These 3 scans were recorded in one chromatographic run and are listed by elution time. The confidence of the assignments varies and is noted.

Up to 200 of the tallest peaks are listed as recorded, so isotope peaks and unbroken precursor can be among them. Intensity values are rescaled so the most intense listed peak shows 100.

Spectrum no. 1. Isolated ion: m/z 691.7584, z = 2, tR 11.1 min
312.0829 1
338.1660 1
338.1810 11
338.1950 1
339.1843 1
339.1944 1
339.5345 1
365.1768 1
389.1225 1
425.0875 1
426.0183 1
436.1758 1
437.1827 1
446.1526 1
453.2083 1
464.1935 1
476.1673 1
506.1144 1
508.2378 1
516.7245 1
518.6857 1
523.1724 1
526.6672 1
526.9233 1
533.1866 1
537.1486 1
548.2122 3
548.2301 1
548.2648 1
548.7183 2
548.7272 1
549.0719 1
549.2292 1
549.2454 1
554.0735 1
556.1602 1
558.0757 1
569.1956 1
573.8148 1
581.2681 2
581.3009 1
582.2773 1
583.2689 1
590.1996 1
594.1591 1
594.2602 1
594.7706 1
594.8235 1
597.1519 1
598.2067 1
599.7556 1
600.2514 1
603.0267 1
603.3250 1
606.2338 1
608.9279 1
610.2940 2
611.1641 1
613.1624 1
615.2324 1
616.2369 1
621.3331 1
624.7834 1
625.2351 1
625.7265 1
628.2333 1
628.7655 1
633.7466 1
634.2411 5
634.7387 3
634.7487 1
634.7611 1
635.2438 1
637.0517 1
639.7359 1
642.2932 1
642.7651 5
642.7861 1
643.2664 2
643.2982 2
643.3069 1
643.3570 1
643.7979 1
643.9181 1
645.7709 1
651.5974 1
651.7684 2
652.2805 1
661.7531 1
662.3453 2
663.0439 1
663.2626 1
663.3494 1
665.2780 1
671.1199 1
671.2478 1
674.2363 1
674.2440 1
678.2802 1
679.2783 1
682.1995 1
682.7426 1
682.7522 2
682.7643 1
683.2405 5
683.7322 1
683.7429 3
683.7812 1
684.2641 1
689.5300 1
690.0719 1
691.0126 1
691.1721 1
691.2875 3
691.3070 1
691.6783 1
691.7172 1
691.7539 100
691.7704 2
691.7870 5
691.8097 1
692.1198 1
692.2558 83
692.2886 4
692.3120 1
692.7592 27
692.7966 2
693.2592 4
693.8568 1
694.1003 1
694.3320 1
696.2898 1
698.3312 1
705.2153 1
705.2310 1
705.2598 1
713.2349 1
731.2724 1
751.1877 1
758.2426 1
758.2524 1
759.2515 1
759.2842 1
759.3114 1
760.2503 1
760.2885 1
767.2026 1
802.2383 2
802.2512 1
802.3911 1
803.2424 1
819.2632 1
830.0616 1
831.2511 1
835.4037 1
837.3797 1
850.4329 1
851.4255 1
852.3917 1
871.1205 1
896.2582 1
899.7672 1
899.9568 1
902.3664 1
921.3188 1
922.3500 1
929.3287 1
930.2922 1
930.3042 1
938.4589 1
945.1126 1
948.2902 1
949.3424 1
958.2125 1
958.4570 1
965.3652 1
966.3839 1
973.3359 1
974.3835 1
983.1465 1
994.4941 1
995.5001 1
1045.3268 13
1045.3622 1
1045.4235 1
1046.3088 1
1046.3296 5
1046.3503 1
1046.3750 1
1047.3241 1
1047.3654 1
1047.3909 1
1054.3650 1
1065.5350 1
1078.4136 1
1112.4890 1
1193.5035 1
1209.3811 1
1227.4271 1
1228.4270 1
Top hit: DGDY(ph)RDQDYR
ID confidence: secure, 98%
Calculated monoisotopic mass: 1381.4936 Da
Explained intensity: 42%
Fragment ions: {"338.1810": "y2", "339.1843": "y2+i", "436.1758": "y3-NH3", "453.2083": "y3", "523.1724": "b8²⁺", "548.2122": "y7²⁺", "548.7183": "y7²⁺+i", "581.2681": "y4", "625.2351": "y9-H2O²⁺", "625.7265": "y9-NH3²⁺", "634.2411": "y9²⁺", "634.7387": "y9²⁺+i", "634.7487": "y9²⁺+i", "635.2438": "y9²⁺+2i", "642.7651": "precursor-H3PO4²⁺", "643.2664": "precursor-H3PO4²⁺+i", "678.2802": "y5-H2O", "679.2783": "y5-NH3", "682.7522": "precursor-H2O²⁺", "683.2405": "precursor-NH3²⁺", "683.7429": "precursor-NH3²⁺+i", "691.7539": "precursor²⁺", "696.2898": "y5", "802.2383": "b6", "803.2424": "b6+i", "852.3917": "y6", "930.2922": "b7", "1045.3268": "b8", "1078.4136": "y7-NH3"}

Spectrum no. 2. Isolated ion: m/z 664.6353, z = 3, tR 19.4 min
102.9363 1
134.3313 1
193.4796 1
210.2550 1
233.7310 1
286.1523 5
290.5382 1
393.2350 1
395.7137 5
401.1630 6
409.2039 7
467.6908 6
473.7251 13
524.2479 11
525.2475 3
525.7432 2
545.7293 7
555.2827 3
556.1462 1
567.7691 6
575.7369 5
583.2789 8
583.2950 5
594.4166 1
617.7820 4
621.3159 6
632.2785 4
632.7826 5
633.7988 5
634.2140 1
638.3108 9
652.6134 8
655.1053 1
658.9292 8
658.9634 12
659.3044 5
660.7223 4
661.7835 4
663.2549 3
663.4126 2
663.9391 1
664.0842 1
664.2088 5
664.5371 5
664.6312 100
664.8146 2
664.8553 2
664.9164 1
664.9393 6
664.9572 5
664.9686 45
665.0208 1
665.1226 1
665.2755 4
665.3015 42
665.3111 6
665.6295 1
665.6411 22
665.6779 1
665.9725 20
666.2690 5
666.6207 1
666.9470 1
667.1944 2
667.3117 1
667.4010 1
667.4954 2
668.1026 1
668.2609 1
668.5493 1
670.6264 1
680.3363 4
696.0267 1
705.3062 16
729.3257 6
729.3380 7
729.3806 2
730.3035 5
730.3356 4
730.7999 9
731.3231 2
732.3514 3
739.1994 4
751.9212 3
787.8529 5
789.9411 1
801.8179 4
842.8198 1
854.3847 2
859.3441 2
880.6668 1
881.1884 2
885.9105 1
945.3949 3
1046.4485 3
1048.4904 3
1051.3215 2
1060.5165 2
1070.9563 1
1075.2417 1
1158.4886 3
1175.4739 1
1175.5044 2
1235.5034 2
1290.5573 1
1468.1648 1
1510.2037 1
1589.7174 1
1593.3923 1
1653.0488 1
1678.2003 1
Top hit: REPAEPHETSEPTY(ph)LR
ID confidence: secure, 99%
Calculated monoisotopic mass: 1990.8786 Da
Explained intensity: 36%
Fragment ions: {"286.1523": "b2", "409.2039": "b7²⁺", "473.7251": "b8²⁺", "524.2479": "b9²⁺", "567.7691": "b10²⁺", "583.2789": "b5", "632.2785": "y4", "658.9634": "precursor-NH3³⁺", "664.6312": "precursor³⁺", "680.3363": "b6", "705.3062": "y11²⁺", "729.3380": "y5", "730.3356": "y5+i", "731.3231": "b13²⁺", "945.3949": "y7", "1046.4485": "y8", "1158.4886": "y9-NH3", "1175.5044": "y9"}

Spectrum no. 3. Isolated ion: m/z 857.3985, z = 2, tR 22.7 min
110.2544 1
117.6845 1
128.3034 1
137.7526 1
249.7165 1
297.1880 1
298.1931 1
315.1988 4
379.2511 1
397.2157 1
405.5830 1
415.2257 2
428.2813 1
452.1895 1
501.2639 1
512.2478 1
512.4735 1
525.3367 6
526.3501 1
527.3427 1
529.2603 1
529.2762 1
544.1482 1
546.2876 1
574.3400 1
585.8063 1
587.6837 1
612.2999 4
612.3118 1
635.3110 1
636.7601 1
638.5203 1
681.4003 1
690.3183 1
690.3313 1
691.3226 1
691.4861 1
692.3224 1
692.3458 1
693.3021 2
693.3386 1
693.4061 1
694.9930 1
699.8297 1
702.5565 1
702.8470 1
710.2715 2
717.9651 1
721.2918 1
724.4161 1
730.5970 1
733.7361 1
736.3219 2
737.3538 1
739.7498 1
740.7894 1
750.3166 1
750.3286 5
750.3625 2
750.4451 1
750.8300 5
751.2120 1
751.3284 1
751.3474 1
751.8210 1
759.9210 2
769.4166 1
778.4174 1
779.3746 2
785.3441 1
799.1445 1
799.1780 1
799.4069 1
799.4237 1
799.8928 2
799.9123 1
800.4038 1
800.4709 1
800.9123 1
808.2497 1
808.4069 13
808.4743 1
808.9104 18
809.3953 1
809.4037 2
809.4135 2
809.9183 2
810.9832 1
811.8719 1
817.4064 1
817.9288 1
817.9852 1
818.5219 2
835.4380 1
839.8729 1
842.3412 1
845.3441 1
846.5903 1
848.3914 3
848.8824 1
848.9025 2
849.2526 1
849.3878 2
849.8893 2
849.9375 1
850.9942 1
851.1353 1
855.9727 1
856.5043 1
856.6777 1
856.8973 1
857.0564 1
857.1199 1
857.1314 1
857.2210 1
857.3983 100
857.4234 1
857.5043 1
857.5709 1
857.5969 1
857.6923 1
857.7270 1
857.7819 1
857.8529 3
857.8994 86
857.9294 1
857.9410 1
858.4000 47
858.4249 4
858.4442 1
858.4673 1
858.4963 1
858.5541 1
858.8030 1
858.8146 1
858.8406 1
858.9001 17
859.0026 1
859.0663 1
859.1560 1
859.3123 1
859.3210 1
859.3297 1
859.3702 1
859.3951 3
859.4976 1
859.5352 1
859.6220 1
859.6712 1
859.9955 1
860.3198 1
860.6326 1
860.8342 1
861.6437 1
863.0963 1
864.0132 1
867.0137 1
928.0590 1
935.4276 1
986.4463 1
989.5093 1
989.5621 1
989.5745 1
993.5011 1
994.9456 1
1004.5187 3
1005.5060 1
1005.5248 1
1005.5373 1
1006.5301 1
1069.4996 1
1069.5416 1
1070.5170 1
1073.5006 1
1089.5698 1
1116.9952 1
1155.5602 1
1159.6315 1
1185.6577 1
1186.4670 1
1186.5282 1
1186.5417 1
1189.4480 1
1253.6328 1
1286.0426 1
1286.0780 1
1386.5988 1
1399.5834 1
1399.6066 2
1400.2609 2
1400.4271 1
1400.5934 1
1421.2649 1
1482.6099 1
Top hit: TLNAET(ph)PKSS(ph)PLPAK
ID confidence: favoured, 80%
Other possibilities: TLNAET(ph)PKS(ph)SPLPAK - outside chance, 15%
The site of the modification is ambiguous.
Fragment ions (best match): {"297.1880": "y3-H2O", "315.1988": "y3", "428.2813": "y4", "501.2639": "a5", "525.3367": "y5", "529.2603": "b5", "612.2999": "b6-H3PO4", "681.4003": "y7-H3PO4", "690.3183": "int PKSS(ph)PL", "691.3226": "int PKSS(ph)PL+i", "692.3458": "y6", "693.3021": "y12²⁺", "699.8297": "b13-H3PO4²⁺", "710.2715": "b6", "750.3286": "y13²⁺", "750.8300": "y13²⁺+i", "751.3284": "y13²⁺+2i", "779.3746": "y7", "808.4069": "precursor-H3PO4²⁺", "808.9104": "precursor-H3PO4²⁺+i", "809.4135": "precursor-H3PO4²⁺+2i", "809.9183": "precursor-H3PO4²⁺+3i", "848.3914": "precursor-H2O²⁺", "848.8824": "precursor-NH3²⁺", "849.3878": "precursor-NH3²⁺+i", "849.8893": "precursor-NH3²⁺+2i", "857.3983": "precursor²⁺", "935.4276": "b8", "1004.5187": "y9", "1005.5248": "y9+i", "1189.4480": "b10", "1399.5834": "b12", "1482.6099": "y13-NH3"}

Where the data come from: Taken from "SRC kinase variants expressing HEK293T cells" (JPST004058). The sample comes from Homo sapiens. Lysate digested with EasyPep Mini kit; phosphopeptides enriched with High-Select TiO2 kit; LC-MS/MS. Conditions of this sample: strain: HEK293T; material: cell lysate; extract: TiO2 phosphopeptide enrichment. The peptides come from proteins digested with trypsin.